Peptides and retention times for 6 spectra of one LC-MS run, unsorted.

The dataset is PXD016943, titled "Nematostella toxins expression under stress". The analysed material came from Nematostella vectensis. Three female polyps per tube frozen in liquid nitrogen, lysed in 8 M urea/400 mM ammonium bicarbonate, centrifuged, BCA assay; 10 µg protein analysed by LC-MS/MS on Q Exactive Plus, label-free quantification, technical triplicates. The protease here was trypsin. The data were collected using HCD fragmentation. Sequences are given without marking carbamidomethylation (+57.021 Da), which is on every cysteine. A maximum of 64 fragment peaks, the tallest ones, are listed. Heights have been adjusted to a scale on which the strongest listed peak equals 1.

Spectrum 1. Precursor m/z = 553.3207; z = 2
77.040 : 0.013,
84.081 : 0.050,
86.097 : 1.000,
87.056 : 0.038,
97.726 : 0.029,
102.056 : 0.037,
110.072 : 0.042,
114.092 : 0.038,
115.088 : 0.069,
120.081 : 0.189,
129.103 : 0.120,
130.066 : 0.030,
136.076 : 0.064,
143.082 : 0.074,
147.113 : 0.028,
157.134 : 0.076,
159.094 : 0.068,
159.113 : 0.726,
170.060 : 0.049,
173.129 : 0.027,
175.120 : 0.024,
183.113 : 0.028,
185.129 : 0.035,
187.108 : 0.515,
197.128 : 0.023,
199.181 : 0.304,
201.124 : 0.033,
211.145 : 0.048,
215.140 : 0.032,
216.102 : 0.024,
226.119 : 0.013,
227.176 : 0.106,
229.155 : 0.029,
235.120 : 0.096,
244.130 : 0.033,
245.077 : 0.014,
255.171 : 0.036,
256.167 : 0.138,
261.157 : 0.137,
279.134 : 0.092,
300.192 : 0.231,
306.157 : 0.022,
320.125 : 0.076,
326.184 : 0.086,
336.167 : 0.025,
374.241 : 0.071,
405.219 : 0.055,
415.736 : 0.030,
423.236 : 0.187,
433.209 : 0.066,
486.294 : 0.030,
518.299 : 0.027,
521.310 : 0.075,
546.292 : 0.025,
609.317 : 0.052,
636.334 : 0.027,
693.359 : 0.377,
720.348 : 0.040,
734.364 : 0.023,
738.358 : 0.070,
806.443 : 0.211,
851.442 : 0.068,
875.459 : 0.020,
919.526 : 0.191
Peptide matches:
* SVLIGDFLNK	confident
Assignments:
77.040 : 0.013 [none],
84.081 : 0.050 [immonium K-NH3],
86.097 : 1.000 [immonium L/I],
87.056 : 0.038 [immonium N],
97.726 : 0.029 [none],
102.056 : 0.037 [none],
110.072 : 0.042 [none],
114.092 : 0.038 [none],
115.088 : 0.069 [none],
120.081 : 0.189 [immonium F],
129.103 : 0.120 [y1-H2O],
130.066 : 0.030 [none],
136.076 : 0.064 [none],
143.082 : 0.074 [none],
147.113 : 0.028 [y1],
157.134 : 0.076 [none],
159.094 : 0.068 [none],
159.113 : 0.726 [a2],
170.060 : 0.049 [none],
173.129 : 0.027 [none],
175.120 : 0.024 [none],
183.113 : 0.028 [none],
185.129 : 0.035 [none],
187.108 : 0.515 [b2],
197.128 : 0.023 [none],
199.181 : 0.304 [int. LI-CO],
201.124 : 0.033 [none],
211.145 : 0.048 [none],
215.140 : 0.032 [none],
216.102 : 0.024 [none],
226.119 : 0.013 [none],
227.176 : 0.106 [int. LI],
229.155 : 0.029 [none],
235.120 : 0.096 [none],
244.130 : 0.033 [y2-NH3],
245.077 : 0.014 [none],
255.171 : 0.036 [none],
256.167 : 0.138 [none],
261.157 : 0.137 [y2],
279.134 : 0.092 [none],
300.192 : 0.231 [b3],
306.157 : 0.022 [none],
320.125 : 0.076 [int. GDF],
326.184 : 0.086 [none],
336.167 : 0.025 [none],
374.241 : 0.071 [y3],
405.219 : 0.055 [none],
415.736 : 0.030 [none],
423.236 : 0.187 [none],
433.209 : 0.066 [int. IGDF],
486.294 : 0.030 [none],
518.299 : 0.027 [none],
521.310 : 0.075 [y4],
546.292 : 0.025 [none],
609.317 : 0.052 [none],
636.334 : 0.027 [y5],
693.359 : 0.377 [y6],
720.348 : 0.040 [none],
734.364 : 0.023 [none],
738.358 : 0.070 [none],
806.443 : 0.211 [y7],
851.442 : 0.068 [none],
875.459 : 0.020 [none],
919.526 : 0.191 [y8]
RT: 104.1 min

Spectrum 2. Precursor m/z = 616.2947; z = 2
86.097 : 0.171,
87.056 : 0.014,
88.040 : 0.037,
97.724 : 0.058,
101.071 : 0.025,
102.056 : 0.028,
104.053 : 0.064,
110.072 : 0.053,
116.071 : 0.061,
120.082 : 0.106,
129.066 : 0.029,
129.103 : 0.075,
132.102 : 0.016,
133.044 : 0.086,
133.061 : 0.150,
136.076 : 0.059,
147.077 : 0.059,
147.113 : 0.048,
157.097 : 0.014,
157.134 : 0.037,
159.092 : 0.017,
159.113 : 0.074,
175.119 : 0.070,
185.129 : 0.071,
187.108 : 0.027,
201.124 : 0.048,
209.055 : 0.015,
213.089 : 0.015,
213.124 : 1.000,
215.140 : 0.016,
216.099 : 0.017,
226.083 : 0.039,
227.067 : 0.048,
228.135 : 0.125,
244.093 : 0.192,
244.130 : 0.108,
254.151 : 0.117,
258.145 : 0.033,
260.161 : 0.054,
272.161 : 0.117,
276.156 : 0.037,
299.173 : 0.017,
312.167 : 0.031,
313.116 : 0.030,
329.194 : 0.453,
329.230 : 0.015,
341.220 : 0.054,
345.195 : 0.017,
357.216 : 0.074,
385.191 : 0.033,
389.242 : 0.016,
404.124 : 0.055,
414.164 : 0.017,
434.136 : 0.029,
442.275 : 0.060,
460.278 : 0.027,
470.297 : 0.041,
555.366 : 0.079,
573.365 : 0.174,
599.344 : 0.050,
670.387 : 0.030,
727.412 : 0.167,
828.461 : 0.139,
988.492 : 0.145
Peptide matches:
* DQCTGDIIPGR	confident
Assignments:
86.097 : 0.171 [immonium L/I],
87.056 : 0.014 [none],
88.040 : 0.037 [a1],
97.724 : 0.058 [none],
101.071 : 0.025 [immonium Q],
102.056 : 0.028 [none],
104.053 : 0.064 [none],
110.072 : 0.053 [none],
116.071 : 0.061 [none],
120.082 : 0.106 [none],
129.066 : 0.029 [none],
129.103 : 0.075 [none],
132.102 : 0.016 [none],
133.044 : 0.086 [immonium C(cam)],
133.061 : 0.150 [none],
136.076 : 0.059 [none],
147.077 : 0.059 [none],
147.113 : 0.048 [none],
157.097 : 0.014 [none],
157.134 : 0.037 [none],
159.092 : 0.017 [none],
159.113 : 0.074 [none],
175.119 : 0.070 [y1],
185.129 : 0.071 [none],
187.108 : 0.027 [none],
201.124 : 0.048 [none],
209.055 : 0.015 [none],
213.089 : 0.015 [none],
213.124 : 1.000 [none],
215.140 : 0.016 [none],
216.099 : 0.017 [a2],
226.083 : 0.039 [b2-H2O],
227.067 : 0.048 [b2-NH3],
228.135 : 0.125 [none],
244.093 : 0.192 [b2],
244.130 : 0.108 [none],
254.151 : 0.117 [none],
258.145 : 0.033 [none],
260.161 : 0.054 [none],
272.161 : 0.117 [none],
276.156 : 0.037 [none],
299.173 : 0.017 [none],
312.167 : 0.031 [y3-NH3],
313.116 : 0.030 [none],
329.194 : 0.453 [y3],
329.230 : 0.015 [none],
341.220 : 0.054 [none],
345.195 : 0.017 [none],
357.216 : 0.074 [none],
385.191 : 0.033 [none],
389.242 : 0.016 [none],
404.124 : 0.055 [b3],
414.164 : 0.017 [none],
434.136 : 0.029 [int. CTGD],
442.275 : 0.060 [y4],
460.278 : 0.027 [none],
470.297 : 0.041 [none],
555.366 : 0.079 [y5],
573.365 : 0.174 [none],
599.344 : 0.050 [none],
670.387 : 0.030 [y6],
727.412 : 0.167 [y7],
828.461 : 0.139 [y8],
988.492 : 0.145 [y9]
RT: 65.5 min

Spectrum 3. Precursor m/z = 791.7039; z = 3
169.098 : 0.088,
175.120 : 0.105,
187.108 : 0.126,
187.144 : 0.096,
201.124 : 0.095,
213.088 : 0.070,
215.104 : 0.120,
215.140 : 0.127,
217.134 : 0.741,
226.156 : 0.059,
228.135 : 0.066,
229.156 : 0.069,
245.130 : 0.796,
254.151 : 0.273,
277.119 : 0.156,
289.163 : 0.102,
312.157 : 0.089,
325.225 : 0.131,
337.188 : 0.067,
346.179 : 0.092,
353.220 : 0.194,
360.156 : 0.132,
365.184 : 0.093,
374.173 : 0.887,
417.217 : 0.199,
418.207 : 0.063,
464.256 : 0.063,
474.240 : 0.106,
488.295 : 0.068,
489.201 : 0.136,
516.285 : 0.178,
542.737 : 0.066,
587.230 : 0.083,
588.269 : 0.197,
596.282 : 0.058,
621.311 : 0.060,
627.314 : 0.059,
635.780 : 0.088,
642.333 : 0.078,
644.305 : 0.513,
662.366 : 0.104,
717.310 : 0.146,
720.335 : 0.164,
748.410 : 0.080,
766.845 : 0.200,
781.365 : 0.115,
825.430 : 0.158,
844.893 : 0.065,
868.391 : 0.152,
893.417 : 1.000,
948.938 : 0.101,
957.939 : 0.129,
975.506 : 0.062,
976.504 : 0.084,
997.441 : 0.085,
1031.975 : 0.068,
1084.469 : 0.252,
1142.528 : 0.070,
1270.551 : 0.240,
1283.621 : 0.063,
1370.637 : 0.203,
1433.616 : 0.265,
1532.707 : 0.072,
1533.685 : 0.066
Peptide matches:
* VDPFEPGVVYWSESHPEEGGR	confident
Assignments:
169.098 : 0.088 [none],
175.120 : 0.105 [y1],
187.108 : 0.126 [a2],
187.144 : 0.096 [none],
201.124 : 0.095 [none],
213.088 : 0.070 [none],
215.104 : 0.120 [b2],
215.140 : 0.127 [none],
217.134 : 0.741 [none],
226.156 : 0.059 [none],
228.135 : 0.066 [none],
229.156 : 0.069 [none],
245.130 : 0.796 [none],
254.151 : 0.273 [int. PGV],
277.119 : 0.156 [none],
289.163 : 0.102 [y3],
312.157 : 0.089 [b3],
325.225 : 0.131 [none],
337.188 : 0.067 [none],
346.179 : 0.092 [none],
353.220 : 0.194 [int. PGVV],
360.156 : 0.132 [int. DPF],
365.184 : 0.093 [none],
374.173 : 0.887 [int. PFE],
417.217 : 0.199 [none],
418.207 : 0.063 [y4],
464.256 : 0.063 [none],
474.240 : 0.106 [none],
488.295 : 0.068 [none],
489.201 : 0.136 [int. DPFE],
516.285 : 0.178 [int. PGVVY],
542.737 : 0.066 [y10++],
587.230 : 0.083 [none],
588.269 : 0.197 [b5],
596.282 : 0.058 [none],
621.311 : 0.060 [none],
627.314 : 0.059 [int. PFEPGV],
635.780 : 0.088 [y11++],
642.333 : 0.078 [none],
644.305 : 0.513 [y6],
662.366 : 0.104 [none],
717.310 : 0.146 [y12++],
720.335 : 0.164 [y19+++],
748.410 : 0.080 [none],
766.845 : 0.200 [y13++],
781.365 : 0.115 [y7],
825.430 : 0.158 [none],
844.893 : 0.065 [y15++],
868.391 : 0.152 [y8],
893.417 : 1.000 [y16++],
948.938 : 0.101 [y17-H2O++],
957.939 : 0.129 [y17++],
975.506 : 0.062 [none],
976.504 : 0.084 [none],
997.441 : 0.085 [y9],
1031.975 : 0.068 [none],
1084.469 : 0.252 [y10],
1142.528 : 0.070 [none],
1270.551 : 0.240 [y11],
1283.621 : 0.063 [none],
1370.637 : 0.203 [none],
1433.616 : 0.265 [y12],
1532.707 : 0.072 [none],
1533.685 : 0.066 [none]
RT: 103.7 min

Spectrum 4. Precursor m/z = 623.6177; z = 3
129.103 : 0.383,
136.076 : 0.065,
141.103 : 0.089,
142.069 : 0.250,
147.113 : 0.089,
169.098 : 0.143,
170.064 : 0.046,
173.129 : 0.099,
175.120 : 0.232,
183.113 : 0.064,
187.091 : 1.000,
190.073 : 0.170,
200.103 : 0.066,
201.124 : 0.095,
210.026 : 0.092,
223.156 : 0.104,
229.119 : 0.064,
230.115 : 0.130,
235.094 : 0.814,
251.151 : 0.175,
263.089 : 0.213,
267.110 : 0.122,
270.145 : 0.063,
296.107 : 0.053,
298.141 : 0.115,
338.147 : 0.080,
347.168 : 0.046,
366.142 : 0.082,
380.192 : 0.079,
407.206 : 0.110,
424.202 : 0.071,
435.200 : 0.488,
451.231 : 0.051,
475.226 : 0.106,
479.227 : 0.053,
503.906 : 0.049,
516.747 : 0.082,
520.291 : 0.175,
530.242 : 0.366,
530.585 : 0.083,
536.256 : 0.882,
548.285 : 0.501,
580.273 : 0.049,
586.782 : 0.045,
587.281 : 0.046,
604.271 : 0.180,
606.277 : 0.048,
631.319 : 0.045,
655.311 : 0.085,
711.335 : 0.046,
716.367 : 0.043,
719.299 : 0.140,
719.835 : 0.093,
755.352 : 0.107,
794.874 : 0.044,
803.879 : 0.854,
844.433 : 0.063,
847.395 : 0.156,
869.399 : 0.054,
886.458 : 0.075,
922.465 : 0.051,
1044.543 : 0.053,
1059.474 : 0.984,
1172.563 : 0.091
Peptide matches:
* MMPAEHIPDKDEQGDR	confident
Assignments:
129.103 : 0.383 [none],
136.076 : 0.065 [none],
141.103 : 0.089 [int. PA-CO],
142.069 : 0.250 [none],
147.113 : 0.089 [none],
169.098 : 0.143 [int. PA],
170.064 : 0.046 [none],
173.129 : 0.099 [none],
175.120 : 0.232 [y1],
183.113 : 0.064 [none],
187.091 : 1.000 [none],
190.073 : 0.170 [none],
200.103 : 0.066 [none],
201.124 : 0.095 [none],
210.026 : 0.092 [none],
223.156 : 0.104 [int. HI-CO],
229.119 : 0.064 [none],
230.115 : 0.130 [none],
235.094 : 0.814 [a2],
251.151 : 0.175 [int. HI],
263.089 : 0.213 [b2],
267.110 : 0.122 [int. EH],
270.145 : 0.063 [none],
296.107 : 0.053 [none],
298.141 : 0.115 [int. PAE],
338.147 : 0.080 [int. AEH],
347.168 : 0.046 [y3],
366.142 : 0.082 [none],
380.192 : 0.079 [int. EHI],
407.206 : 0.110 [none],
424.202 : 0.071 [y7++],
435.200 : 0.488 [int. PAEH],
451.231 : 0.051 [int. AEHI],
475.226 : 0.106 [y4],
479.227 : 0.053 [none],
503.906 : 0.049 [y13+++],
516.747 : 0.082 [none],
520.291 : 0.175 [none],
530.242 : 0.366 [y9++],
530.585 : 0.083 [none],
536.256 : 0.882 [y14+++],
548.285 : 0.501 [int. PAEHI],
580.273 : 0.049 [none],
586.782 : 0.045 [y10++],
587.281 : 0.046 [y10++ iso1],
604.271 : 0.180 [y5],
606.277 : 0.048 [none],
631.319 : 0.045 [none],
655.311 : 0.085 [y11++],
711.335 : 0.046 [none],
716.367 : 0.043 [none],
719.299 : 0.140 [y6],
719.835 : 0.093 [y12++],
755.352 : 0.107 [y13++],
794.874 : 0.044 [y14-H2O++],
803.879 : 0.854 [y14++],
844.433 : 0.063 [none],
847.395 : 0.156 [y7],
869.399 : 0.054 [y15++],
886.458 : 0.075 [none],
922.465 : 0.051 [none],
1044.543 : 0.053 [none],
1059.474 : 0.984 [y9],
1172.563 : 0.091 [y10]
RT: 41.2 min

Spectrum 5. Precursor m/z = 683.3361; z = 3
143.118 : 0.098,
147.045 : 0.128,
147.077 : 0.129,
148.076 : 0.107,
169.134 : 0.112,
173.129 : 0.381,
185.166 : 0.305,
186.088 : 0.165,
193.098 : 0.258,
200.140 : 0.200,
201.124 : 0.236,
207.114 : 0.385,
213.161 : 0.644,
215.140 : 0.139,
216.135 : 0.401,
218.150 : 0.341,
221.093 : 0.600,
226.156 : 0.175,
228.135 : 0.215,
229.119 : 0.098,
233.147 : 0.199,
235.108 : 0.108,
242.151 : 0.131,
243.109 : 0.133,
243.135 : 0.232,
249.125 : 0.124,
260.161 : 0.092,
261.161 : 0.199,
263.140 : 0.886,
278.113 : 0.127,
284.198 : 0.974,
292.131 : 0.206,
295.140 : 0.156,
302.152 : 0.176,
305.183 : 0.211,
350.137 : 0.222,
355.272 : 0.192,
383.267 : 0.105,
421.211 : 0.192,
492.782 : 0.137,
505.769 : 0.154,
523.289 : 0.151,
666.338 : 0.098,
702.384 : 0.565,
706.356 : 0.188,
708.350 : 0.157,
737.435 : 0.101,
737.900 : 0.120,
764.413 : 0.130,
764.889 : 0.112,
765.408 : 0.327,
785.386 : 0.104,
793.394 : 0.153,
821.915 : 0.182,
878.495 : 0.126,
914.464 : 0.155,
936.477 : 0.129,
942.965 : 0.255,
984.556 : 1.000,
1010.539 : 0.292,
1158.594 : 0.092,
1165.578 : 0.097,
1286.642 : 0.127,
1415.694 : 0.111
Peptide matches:
* YGGQNLEEFPKFDFASKA	confident
Assignments:
143.118 : 0.098 [none],
147.045 : 0.128 [none],
147.077 : 0.129 [none],
148.076 : 0.107 [none],
169.134 : 0.112 [none],
173.129 : 0.381 [none],
185.166 : 0.305 [none],
186.088 : 0.165 [none],
193.098 : 0.258 [a2],
200.140 : 0.200 [y2-H2O],
201.124 : 0.236 [y2-NH3],
207.114 : 0.385 [none],
213.161 : 0.644 [none],
215.140 : 0.139 [none],
216.135 : 0.401 [none],
218.150 : 0.341 [y2],
221.093 : 0.600 [b2],
226.156 : 0.175 [none],
228.135 : 0.215 [none],
229.119 : 0.098 [none],
233.147 : 0.199 [none],
235.108 : 0.108 [none],
242.151 : 0.131 [none],
243.109 : 0.133 [int. GGQ],
243.135 : 0.232 [none],
249.125 : 0.124 [none],
260.161 : 0.092 [none],
261.161 : 0.199 [none],
263.140 : 0.886 [none],
278.113 : 0.127 [b3],
284.198 : 0.974 [none],
292.131 : 0.206 [none],
295.140 : 0.156 [none],
302.152 : 0.176 [none],
305.183 : 0.211 [y3],
350.137 : 0.222 [none],
355.272 : 0.192 [none],
383.267 : 0.105 [none],
421.211 : 0.192 [none],
492.782 : 0.137 [none],
505.769 : 0.154 [y9++],
523.289 : 0.151 [y5],
666.338 : 0.098 [none],
702.384 : 0.565 [none],
706.356 : 0.188 [int. PKFDFA],
708.350 : 0.157 [y12++],
737.435 : 0.101 [none],
737.900 : 0.120 [none],
764.413 : 0.130 [none],
764.889 : 0.112 [y13++],
765.408 : 0.327 [none],
785.386 : 0.104 [y7],
793.394 : 0.153 [none],
821.915 : 0.182 [y14++],
878.495 : 0.126 [none],
914.464 : 0.155 [y16++],
936.477 : 0.129 [none],
942.965 : 0.255 [y17++],
984.556 : 1.000 [none],
1010.539 : 0.292 [y9],
1158.594 : 0.092 [none],
1165.578 : 0.097 [none],
1286.642 : 0.127 [y11],
1415.694 : 0.111 [y12]
RT: 101.2 min

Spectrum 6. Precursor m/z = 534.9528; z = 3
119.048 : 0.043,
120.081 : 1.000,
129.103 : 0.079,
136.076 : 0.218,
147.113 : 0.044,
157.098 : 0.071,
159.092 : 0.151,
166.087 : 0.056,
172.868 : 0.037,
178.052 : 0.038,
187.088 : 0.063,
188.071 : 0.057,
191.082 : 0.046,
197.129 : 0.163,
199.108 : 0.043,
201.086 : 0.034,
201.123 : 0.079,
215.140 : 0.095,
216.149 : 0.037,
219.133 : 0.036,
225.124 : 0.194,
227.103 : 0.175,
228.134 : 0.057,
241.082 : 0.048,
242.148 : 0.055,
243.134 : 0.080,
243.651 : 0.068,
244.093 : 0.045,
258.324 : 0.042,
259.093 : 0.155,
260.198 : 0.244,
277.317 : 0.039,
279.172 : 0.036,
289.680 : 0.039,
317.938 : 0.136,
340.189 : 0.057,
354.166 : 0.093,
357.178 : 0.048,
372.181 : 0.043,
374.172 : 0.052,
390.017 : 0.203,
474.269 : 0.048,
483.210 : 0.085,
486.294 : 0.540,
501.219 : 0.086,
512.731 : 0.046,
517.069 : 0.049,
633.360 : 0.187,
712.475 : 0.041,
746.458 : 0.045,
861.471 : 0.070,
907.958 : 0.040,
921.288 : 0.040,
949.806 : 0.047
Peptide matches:
* ELEELQDLFPEIK	confident
Assignments:
119.048 : 0.043 [none],
120.081 : 1.000 [immonium F],
129.103 : 0.079 [y1-H2O],
136.076 : 0.218 [none],
147.113 : 0.044 [y1],
157.098 : 0.071 [none],
159.092 : 0.151 [none],
166.087 : 0.056 [none],
172.868 : 0.037 [none],
178.052 : 0.038 [none],
187.088 : 0.063 [none],
188.071 : 0.057 [none],
191.082 : 0.046 [none],
197.129 : 0.163 [none],
199.108 : 0.043 [int. PE-CO],
201.086 : 0.034 [none],
201.123 : 0.079 [none],
215.140 : 0.095 [a2],
216.149 : 0.037 [none],
219.133 : 0.036 [none],
225.124 : 0.194 [b2-H2O],
227.103 : 0.175 [int. PE],
228.134 : 0.057 [none],
241.082 : 0.048 [int. EE-H2O],
242.148 : 0.055 [none],
243.134 : 0.080 [b2],
243.651 : 0.068 [y4++],
244.093 : 0.045 [int. QD],
258.324 : 0.042 [none],
259.093 : 0.155 [int. EE],
260.198 : 0.244 [y2],
277.317 : 0.039 [none],
279.172 : 0.036 [none],
289.680 : 0.039 [none],
317.938 : 0.136 [none],
340.189 : 0.057 [int. PEI],
354.166 : 0.093 [b3-H2O],
357.178 : 0.048 [int. LQD],
372.181 : 0.043 [b3],
374.172 : 0.052 [int. FPE],
390.017 : 0.203 [none],
474.269 : 0.048 [none],
483.210 : 0.085 [b4-H2O],
486.294 : 0.540 [y4],
501.219 : 0.086 [b4],
512.731 : 0.046 [none],
517.069 : 0.049 [none],
633.360 : 0.187 [y5],
712.475 : 0.041 [none],
746.458 : 0.045 [y6],
861.471 : 0.070 [y7],
907.958 : 0.040 [none],
921.288 : 0.040 [none],
949.806 : 0.047 [none]
RT: 132.8 min